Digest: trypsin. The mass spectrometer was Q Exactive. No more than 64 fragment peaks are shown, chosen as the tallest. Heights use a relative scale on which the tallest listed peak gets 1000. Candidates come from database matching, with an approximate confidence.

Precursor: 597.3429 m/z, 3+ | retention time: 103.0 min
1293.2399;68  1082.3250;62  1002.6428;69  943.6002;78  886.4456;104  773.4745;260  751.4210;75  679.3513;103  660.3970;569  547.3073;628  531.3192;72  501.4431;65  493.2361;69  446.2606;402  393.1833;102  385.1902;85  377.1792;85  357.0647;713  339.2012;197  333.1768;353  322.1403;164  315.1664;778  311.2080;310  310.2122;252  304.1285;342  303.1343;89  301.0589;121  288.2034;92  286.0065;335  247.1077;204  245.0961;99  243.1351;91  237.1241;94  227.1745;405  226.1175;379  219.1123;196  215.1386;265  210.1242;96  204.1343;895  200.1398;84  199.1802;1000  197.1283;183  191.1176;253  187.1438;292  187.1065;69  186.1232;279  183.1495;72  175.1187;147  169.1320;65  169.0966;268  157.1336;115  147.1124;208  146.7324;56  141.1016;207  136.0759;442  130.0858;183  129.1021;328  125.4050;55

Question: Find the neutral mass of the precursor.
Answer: By the relation M = (m/z − 1.00728) × 3, M is 1789.007 Da.

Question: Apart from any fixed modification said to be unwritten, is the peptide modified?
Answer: Negative.

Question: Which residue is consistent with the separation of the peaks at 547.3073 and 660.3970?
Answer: That is a gap of 113.0897, so it matches leucine or isoleucine (L/I) (residue mass 113.0841).

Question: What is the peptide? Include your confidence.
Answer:
1. IIYTGMPAGLLLTIEGK, probability 0.99

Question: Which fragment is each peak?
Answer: 129.1021 [y1-H2O]; 130.0858 [y1-NH3]; 136.0759 [Y immonium]; 141.1016 [internal-PA-CO]; 147.1124 [y1]; 169.0966 [internal-PA]; 186.1232 [y2-H2O]; 187.1065 [y2-NH3]; 187.1438 [internal-LT-CO]; 197.1283 [internal-LT-H2O]; 199.1802 [a2]; 204.1343 [y2]; 215.1386 [internal-LT]; 226.1175 [internal-PAG]; 227.1745 [b2]; 243.1351 [internal-IE]; 304.1285 [internal-YTG-H2O]; 315.1664 [y3-H2O]; 322.1403 [internal-YTG]; 333.1768 [y3]; 339.2012 [internal-PAGL]; 446.2606 [y4]; 547.3073 [y5]; 660.3970 [y6]; 679.3513 [b6]; 773.4745 [y7]; 886.4456 [b9-H2O]

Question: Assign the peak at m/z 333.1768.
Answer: Ion: y3. m/z: 333.1768. Corresponds to the last 3 residues (EGK), charge 1+.

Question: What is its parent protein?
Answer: UPF0173 metal-dependent hydrolase BG04_1777 (BG04_1777, A0A0B6AXB6), residues 119 to 135.

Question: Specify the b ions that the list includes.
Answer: b2 and b6.